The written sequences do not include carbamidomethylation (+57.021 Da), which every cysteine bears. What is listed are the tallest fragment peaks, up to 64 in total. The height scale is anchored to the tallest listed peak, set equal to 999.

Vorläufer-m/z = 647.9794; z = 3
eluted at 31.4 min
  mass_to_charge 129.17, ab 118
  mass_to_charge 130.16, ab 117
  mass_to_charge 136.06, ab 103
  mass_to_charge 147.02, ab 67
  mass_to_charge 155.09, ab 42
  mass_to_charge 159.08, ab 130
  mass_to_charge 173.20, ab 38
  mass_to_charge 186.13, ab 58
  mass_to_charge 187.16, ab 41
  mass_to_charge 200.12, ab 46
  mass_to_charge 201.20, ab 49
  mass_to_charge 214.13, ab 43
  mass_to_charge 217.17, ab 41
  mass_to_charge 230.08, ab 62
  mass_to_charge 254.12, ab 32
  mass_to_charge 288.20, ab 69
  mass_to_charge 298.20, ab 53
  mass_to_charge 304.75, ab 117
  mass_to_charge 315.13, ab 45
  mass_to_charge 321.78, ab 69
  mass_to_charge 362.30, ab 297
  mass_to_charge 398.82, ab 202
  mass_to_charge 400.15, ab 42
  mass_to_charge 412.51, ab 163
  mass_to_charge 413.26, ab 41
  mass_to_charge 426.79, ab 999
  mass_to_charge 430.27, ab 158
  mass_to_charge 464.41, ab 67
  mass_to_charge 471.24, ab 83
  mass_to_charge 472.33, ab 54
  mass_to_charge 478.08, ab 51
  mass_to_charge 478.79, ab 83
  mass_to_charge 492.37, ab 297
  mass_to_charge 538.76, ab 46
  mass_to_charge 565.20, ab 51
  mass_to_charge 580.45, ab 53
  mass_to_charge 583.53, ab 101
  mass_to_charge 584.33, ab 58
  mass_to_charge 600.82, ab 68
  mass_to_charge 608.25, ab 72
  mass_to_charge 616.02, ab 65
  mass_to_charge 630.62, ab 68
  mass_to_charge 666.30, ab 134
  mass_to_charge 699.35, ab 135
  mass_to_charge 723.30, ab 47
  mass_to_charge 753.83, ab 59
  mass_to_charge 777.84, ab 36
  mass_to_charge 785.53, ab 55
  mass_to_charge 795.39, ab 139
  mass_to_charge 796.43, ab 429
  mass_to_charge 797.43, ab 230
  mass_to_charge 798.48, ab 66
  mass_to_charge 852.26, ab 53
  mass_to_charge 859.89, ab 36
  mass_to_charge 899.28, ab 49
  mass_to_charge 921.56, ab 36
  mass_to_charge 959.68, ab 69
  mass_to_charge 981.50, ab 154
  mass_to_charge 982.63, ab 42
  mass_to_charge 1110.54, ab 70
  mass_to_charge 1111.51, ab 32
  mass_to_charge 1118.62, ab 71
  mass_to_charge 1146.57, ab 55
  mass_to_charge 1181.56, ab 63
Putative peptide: RGSVAHDEMYPGPDGVVR
How sure: firm, 99%
Monoisotopic mass: 1940.9163 Da
Mass error: +0.0 ppm
Explained intensity: 56%
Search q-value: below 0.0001
Observed mass: 1940.916 Da
Order taken from the database: R1-G2, S3-V4, G12-D14, V16-R18
Annotated peaks: 426.79: b8++ | 796.43: y8 | 362.30: b7++ | 492.37: b9++ | 797.43: y8 isotope | 398.82: y8++ | 430.27: y4 | 699.35: y7 | 129.17: a1 | 304.75: b6++ | 136.06: imm Y | 471.24: b5 | 608.25: b6 | 186.13: a2 | 1146.57: b10 | 785.53: b15++ | 852.26: b8 | 723.30: b7 | 214.13: b2 | 400.15: b4 | 413.26: y4-NH3

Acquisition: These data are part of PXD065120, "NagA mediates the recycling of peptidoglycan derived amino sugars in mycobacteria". organism=Mycolicibacterium smegmatis. Conditions of this sample: material: whole cells; medium: Middlebrook 7H9; time: mid-exponential phase (OD600 0.8); genotype: nagA deletion mutant. Protease: trypsin. Measurements were performed with Orbitrap Fusion as the instrument. Fragment masses are of low resolution, good to about 0.5 m/z.